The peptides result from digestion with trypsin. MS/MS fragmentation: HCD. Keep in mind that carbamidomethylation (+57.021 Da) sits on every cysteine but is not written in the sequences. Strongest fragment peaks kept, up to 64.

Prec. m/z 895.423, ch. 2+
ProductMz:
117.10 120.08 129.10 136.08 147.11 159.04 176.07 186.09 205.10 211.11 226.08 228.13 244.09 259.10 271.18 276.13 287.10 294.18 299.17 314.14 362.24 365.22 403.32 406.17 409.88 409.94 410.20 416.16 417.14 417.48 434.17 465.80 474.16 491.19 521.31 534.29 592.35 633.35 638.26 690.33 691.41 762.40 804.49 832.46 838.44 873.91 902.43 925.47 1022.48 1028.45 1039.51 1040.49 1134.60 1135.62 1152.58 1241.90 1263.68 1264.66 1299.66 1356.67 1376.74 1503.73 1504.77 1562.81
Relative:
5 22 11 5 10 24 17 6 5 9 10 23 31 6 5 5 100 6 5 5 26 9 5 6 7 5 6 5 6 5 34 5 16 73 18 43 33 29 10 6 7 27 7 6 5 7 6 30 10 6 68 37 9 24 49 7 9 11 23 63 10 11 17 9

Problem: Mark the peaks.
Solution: 147.11: y1, 362.24: y3, 534.29: y5, 633.35: y6, 762.40: y7, 925.47: y8, 1039.51: y9, 1152.58: y10, 1299.66: y11, 1356.67: y12, 159.04: b1, 287.10: b2, 434.17: b3, 491.19: b4, 638.26: b5, 1028.45: b8, 129.10: y1-H2O, 1022.48: y9-NH3, 416.16: b3-H2O, 417.14: b3-NH3, 474.16: b4-NH3, 259.10: a2, 406.17: a3, 205.10: int(FG), 228.13: int(IN), 276.13: int(QF), 120.08: immonium F, 136.08: immonium Y

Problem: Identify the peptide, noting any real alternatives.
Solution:
- (carb)-DQFGFINYEVGDSKK	near certain

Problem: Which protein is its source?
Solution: Cold shock domain-containing protein E1 (CSDE1, O75534), residues 683 to 697.

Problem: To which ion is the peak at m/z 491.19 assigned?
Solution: The peak at m/z 491.19 is b4: the first 4 residues (DQFG), charge 1+.

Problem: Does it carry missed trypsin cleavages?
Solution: The missed-cleavage count is 1, with no cut after K14.